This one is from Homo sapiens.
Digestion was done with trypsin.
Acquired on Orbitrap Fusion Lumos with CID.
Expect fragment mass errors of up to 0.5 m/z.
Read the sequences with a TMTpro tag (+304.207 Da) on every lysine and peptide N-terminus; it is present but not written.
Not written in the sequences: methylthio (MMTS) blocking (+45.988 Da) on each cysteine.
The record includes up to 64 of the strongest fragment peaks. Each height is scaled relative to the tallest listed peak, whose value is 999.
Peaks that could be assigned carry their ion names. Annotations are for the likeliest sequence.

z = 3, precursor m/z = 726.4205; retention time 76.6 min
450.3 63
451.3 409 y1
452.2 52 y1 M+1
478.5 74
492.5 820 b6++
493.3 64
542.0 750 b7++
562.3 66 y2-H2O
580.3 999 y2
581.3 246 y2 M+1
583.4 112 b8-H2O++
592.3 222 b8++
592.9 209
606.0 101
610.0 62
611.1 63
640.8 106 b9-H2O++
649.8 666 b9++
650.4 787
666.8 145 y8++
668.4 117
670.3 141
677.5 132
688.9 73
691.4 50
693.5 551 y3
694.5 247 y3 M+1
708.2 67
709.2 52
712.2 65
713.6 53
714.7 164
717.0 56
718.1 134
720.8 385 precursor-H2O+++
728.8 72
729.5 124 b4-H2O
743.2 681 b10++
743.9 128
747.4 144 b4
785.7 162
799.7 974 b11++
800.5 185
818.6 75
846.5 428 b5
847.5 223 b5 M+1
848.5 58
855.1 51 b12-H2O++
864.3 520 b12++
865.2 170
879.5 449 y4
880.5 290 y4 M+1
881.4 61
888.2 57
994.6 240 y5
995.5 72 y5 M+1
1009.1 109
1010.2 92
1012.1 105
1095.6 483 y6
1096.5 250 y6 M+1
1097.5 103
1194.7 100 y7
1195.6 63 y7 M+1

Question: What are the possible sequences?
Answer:
1. EVTLVHVTDWIEK (99%)

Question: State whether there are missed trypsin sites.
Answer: No, none.

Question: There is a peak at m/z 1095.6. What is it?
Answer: m/z 1095.6 corresponds to y6, i.e. the last 6 residues (TDWIEK), charge 1+.